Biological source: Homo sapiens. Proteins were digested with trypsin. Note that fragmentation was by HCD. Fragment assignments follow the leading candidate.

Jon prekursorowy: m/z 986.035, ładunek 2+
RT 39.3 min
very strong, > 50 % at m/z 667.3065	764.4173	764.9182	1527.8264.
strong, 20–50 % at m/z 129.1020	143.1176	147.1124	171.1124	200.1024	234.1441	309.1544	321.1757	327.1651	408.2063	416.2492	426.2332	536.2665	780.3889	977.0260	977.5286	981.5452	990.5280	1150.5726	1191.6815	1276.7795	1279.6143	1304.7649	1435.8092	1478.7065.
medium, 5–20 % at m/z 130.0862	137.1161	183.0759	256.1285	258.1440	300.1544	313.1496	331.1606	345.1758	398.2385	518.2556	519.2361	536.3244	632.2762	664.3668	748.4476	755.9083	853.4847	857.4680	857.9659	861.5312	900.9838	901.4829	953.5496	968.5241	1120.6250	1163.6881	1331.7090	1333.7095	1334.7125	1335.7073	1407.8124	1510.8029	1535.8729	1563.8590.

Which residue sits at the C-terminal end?
Lysine, i.e. K.

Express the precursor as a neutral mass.
1970.055 Da. Working: subtract the proton mass 1.00728 from the m/z, then multiply by 2.

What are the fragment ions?
y14+ = 1527.8264, y14++ M+1 = 764.9182, y14++ = 764.4173, y6+ = 667.3065, y4+ = 408.2063, b4-H2O+ = 327.1651, b13+ = 1304.7649, precursor-NH3++ = 977.5286, b5-H2O+ = 426.2332, y2+ = 234.1441, b2+ = 171.1124, y7+ = 780.3889, b12+ = 1191.6815, y1+ = 147.1124, y5+ = 536.2665, y1-H2O+ = 129.1020, y3+ = 321.1757, b14+ = 1435.8092, precursor-H2O++ = 977.0260, y9+ = 990.5280, b10+ = 981.5452, a2+ = 143.1176, y14-NH3+ = 1510.8029, b15+ = 1563.8590, y17++ M+1 = 901.4829, a12+ = 1163.6881, b4+ = 345.1758, y12+ = 1331.7090, b3+ = 258.1440, y5-NH3+ = 519.2361, y14-NH3++ = 755.9083, b9+ = 853.4847, y17++ = 900.9838, a14+ = 1407.8124, y1-NH3+ = 130.0862, y16++ M+1 = 857.9659, a15+ = 1535.8729, a10+ = 953.5496, y5-H2O+ = 518.2556, y16++ = 857.4680

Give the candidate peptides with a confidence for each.
#1 GISSVPVGRQPIIMQSSSK - 99%

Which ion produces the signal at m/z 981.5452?
The signal at m/z 981.5452 is annotated b10+: the first 10 residues (GISSVPVGRQ), charge 1+.

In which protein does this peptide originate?
Serine/threonine-protein kinase LATS1 (LATS1, O95835), residues 319 to 337.